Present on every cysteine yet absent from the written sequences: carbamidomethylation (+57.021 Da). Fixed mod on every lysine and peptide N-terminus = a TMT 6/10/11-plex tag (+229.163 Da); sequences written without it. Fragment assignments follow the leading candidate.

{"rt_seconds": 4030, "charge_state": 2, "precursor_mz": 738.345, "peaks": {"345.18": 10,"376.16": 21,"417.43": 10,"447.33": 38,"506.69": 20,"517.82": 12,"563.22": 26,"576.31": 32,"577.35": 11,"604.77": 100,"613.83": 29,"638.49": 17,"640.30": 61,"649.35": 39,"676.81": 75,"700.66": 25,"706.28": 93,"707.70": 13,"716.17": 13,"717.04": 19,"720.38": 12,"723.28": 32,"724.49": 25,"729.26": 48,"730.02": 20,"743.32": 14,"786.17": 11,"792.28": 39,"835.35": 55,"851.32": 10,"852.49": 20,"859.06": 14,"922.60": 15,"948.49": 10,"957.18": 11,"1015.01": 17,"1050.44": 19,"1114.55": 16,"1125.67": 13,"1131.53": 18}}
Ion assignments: 345.18 = b1, 649.35 = b9^2, 706.28 = b4-H2O, 729.26 = parent-H2O^2, 852.49 = b5, 1114.55 = y9-NH3, 1125.67 = b7, 1131.53 = y9
Plausible peptides:
1. DIHEQCLTAC - 99%
Elemental formula: C57[13C]4H99N16[15N]O21S2; Theoretical neutral mass: 1474.6747 Da; Share of listed intensity explained: 24%; Protein match: Glutamate dehydrogenase (PAPYR_7442, A0ABQ8UCY7); Location: 407-416

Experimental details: The biological material was derived from Paratrimastix pyriformis. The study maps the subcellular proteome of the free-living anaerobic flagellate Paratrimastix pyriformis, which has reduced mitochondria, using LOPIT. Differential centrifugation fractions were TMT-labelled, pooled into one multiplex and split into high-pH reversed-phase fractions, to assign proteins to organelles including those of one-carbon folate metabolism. Sample conditions: material: cells; tmt channels: differential centrifugation subcellular fractions (LOPIT). Proteins were digested with trypsin. Measured on Orbitrap Fusion (CID). Fragment masses are of low resolution, good to about 0.5 m/z.